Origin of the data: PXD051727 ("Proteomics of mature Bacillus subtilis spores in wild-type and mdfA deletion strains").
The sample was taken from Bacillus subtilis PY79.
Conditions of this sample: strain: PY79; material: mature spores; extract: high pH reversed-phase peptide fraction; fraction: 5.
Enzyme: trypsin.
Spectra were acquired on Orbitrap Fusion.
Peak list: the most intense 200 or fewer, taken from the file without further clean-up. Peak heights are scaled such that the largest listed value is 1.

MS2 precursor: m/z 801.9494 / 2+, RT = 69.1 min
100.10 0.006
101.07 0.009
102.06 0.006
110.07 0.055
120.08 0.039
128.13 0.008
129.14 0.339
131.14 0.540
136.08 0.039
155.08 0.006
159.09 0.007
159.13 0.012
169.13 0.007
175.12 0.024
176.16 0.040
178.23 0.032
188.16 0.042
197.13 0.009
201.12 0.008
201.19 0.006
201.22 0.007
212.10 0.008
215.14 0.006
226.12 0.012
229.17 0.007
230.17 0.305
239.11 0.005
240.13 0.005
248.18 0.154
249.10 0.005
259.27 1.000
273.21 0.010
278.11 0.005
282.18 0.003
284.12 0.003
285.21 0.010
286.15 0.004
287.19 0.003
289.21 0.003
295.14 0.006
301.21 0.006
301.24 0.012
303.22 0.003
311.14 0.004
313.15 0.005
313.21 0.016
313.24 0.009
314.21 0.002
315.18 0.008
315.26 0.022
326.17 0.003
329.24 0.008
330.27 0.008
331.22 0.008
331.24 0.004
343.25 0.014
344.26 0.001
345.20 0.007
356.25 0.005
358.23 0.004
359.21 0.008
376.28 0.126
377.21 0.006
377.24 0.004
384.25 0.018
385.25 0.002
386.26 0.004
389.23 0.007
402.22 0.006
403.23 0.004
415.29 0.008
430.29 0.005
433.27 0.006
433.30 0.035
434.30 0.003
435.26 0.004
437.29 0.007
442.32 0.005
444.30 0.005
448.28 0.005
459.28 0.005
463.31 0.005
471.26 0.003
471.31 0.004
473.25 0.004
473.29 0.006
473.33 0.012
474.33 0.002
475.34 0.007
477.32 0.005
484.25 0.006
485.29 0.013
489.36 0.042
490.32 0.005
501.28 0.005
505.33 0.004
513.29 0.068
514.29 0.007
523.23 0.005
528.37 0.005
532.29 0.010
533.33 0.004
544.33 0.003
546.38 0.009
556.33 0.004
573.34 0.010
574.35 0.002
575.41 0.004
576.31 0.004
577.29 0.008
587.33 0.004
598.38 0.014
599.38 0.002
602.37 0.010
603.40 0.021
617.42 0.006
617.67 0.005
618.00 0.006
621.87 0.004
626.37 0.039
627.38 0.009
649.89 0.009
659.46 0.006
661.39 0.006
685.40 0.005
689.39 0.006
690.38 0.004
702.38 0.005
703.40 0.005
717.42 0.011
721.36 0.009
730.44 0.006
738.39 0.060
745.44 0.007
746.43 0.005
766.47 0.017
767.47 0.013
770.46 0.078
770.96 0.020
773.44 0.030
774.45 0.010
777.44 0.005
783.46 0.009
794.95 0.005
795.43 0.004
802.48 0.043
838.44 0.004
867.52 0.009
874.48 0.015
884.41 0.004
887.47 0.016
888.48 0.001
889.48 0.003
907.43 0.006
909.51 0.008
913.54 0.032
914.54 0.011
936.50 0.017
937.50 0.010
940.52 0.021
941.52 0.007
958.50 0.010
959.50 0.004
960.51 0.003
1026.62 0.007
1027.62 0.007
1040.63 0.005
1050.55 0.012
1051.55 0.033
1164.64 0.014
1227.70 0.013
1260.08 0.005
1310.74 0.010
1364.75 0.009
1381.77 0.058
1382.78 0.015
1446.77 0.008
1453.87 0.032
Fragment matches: immonium E = 102.06; immonium F = 120.08; reporter = 128.13; reporter = 129.14; reporter = 131.14; immonium Y = 136.08; intact tag = 230.17; y1 = 376.28; b1 = 377.21; b2-CH4SO = 384.25; b2-CH4SO 13C = 385.25; y2 = 489.36; b3-CH4SO = 513.29; b3-CH4SO 13C = 514.29; b3 = 577.29; y3 = 603.40; b4-CH4SO = 626.37; b4-CH4SO 13C = 627.38; b4 = 690.38; y4 = 766.47; y4 13C = 767.47; b5-CH4SO = 773.44; b5-CH4SO 13C = 774.45; y5 = 913.54; y5 13C = 914.54; b6-CH4SO = 936.50; b6-CH4SO 13C = 937.50; y6 = 1026.62; y6 13C = 1027.62; b7-CH4SO = 1050.55
Sequences that fit:
1) [+229.1629]-M[+15.9949]AEIFYNLK[+229.1629] [90%]
Modified residues: a TMT 6/10/11-plex tag on the N-terminus, oxidation on M1 and a TMT 6/10/11-plex tag on K9
Chemical formula: C69[13C]8H121N13[15N]2O19S
Matched intensity: 41%
Backbone bonds with an ion: 7 of 8
Taxon: Bacillus subtilis
Measured neutral mass: 1601.884 Da